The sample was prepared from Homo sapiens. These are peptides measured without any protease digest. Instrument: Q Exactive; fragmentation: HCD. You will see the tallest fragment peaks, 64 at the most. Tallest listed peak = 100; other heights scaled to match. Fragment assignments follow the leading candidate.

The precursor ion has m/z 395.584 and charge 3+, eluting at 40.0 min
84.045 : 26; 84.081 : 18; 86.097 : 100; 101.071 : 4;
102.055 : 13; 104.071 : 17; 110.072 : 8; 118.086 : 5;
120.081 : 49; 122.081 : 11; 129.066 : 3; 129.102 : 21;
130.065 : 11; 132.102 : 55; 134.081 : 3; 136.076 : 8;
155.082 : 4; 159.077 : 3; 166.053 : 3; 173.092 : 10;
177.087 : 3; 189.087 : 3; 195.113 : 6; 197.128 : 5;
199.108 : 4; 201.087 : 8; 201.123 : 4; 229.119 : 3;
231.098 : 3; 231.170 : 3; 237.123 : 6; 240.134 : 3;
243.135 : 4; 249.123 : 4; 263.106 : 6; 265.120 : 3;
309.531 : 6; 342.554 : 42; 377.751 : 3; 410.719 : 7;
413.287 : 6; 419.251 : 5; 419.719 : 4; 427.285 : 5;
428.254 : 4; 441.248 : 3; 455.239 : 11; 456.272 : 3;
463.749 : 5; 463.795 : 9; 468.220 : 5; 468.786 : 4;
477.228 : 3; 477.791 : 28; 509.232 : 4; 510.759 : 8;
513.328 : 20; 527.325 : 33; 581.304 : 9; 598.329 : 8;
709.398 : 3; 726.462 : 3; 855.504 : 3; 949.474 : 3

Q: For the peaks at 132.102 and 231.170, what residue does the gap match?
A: For a gap of 99.068, the match is valine (V), with residue mass 99.068.

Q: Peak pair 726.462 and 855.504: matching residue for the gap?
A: Gap 129.042: glutamate (E), residue mass 129.043.

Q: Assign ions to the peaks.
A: [(132.102, "y1 +L"), (231.170, "y2 +V"), (201.087, "b2 +AE"), (726.462, "b6"), (855.504, "b7 +E"), (428.254, "b7++"), (477.791, "b8++ +V"), (527.325, "b9++ +V"), (419.251, "b7-H2O++"), (468.786, "b8-H2O++"), (173.092, "a2"), (84.045, "imm. E-H2O"), (84.081, "imm. K-NH3"), (86.097, "imm. L/I"), (102.055, "imm. E")]

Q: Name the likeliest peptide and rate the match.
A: AEKRLKEVVL
Match confidence: very strong